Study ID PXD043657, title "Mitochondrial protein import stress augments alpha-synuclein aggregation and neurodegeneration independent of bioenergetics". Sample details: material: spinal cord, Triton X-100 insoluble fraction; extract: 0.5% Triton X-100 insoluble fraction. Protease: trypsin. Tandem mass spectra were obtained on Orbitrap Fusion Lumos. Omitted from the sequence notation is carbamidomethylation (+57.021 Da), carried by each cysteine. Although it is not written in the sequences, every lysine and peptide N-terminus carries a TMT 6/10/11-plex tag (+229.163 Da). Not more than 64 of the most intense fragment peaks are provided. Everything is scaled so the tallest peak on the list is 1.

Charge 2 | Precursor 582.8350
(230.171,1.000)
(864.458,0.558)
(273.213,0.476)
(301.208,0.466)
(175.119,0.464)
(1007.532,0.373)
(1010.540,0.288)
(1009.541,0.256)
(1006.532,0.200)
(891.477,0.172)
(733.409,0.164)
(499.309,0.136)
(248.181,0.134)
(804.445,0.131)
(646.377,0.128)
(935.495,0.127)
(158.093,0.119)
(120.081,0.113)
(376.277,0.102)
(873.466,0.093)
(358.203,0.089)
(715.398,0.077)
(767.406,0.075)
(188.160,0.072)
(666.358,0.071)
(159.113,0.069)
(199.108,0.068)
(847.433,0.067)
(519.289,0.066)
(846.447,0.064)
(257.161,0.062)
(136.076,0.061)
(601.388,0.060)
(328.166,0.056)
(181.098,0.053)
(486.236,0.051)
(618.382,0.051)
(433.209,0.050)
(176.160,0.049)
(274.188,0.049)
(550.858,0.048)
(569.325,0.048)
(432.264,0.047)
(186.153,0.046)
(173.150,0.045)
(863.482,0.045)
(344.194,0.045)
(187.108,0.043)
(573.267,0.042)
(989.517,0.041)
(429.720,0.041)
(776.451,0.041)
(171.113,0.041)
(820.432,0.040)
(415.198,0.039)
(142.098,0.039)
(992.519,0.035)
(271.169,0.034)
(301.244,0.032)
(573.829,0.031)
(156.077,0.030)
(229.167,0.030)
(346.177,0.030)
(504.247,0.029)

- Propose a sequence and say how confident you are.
  APTFSASVR
Probability: 99%
Other possibilities: none

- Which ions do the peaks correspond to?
  imm(F) (120.08), y1-NH3 (158.09), internal SV-CO (159.11), internal PT-CO (171.11), y1 (175.12), internal PT-H2O (181.10), internal SV (187.11), internal PT (199.11), intact tag (230.17), y2-NH3 (257.16), a1 (273.21), y2 (274.19), b1 (301.21), internal PTF-H2O (328.17), y3-NH3 (344.19), internal PTF (346.18), internal PTFS (433.21), b3 (499.31), internal PTFSA (504.25), y5 (519.29), precursor-H2O++ (573.83), a4 (618.38), b4 (646.38), y6 (666.36), b5-H2O (715.40), b5 (733.41), y7 (767.41), a6 (776.45), b6 (804.45), y8-H2O (846.45), y8-NH3 (847.43), a7 (863.48), y8 (864.46), b7-H2O (873.47), b7 (891.48)

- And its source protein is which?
  Apoptotic chromatin condensation inducer in the nucleus (Acin1, Q9JIX8), residues 697 to 705.

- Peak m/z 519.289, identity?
  m/z 519.289, ion y5, the last 5 residues (SASVR), charge 1+.

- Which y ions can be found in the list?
  y1, y2, y5, y6, y7 and y8.

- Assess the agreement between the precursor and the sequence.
  The m/z should be 582.8324 in theory, so the error is +4.5 ppm.